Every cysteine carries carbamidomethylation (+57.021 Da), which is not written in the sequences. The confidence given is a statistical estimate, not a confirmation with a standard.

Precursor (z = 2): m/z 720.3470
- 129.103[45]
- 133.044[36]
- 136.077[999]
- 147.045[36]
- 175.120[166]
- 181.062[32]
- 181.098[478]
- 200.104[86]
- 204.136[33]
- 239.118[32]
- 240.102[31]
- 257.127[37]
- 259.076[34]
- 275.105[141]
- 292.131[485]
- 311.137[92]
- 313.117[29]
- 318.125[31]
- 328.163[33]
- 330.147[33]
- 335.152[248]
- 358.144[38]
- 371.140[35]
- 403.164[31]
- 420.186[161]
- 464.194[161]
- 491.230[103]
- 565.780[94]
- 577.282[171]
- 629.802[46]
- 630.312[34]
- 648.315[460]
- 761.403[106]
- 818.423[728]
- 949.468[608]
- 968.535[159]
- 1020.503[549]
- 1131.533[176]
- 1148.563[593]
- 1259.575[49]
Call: YQQAMGIAIECR
Confidence in the match: confident, 99%
Chemical formula: C60H98N18O19S2 | Monoisotopic mass: 1438.6697 Da | Error: +6.8 ppm | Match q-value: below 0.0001 | Neutral mass: 1438.679 Da
What each peak is:
  136.077 imm(Y)
  818.423 y7+
  949.468 y8+
  1148.563 y10+
  1020.503 y9+
  292.131 b2+
  648.315 y5+
  335.152 y2+
  1131.533 y10-NH3+
  577.282 y4+
  175.120 y1+
  464.194 y3+
  420.186 b3+
  275.105 b2-NH3+
  761.403 y6+
  491.230 b4+
  565.780 y10-H2O++
  200.104 internal QA
  257.127 internal QQ
  133.044 imm(C(cam))
  630.312 y5-H2O+
  328.163 internal QQA
  403.164 b3-NH3+
  318.125 y2-NH3+

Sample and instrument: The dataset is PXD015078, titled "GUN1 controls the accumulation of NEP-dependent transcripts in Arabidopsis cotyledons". The sample under study is from Arabidopsis thaliana. Experimental condition: strain: Col-0; genotype: wild type; material: seedlings (cotyledons); treatment: lincomycin; time: 6 days after sowing; extract: soluble protein fraction. Digestion enzyme: trypsin. For these measurements the instrument was Q Exactive.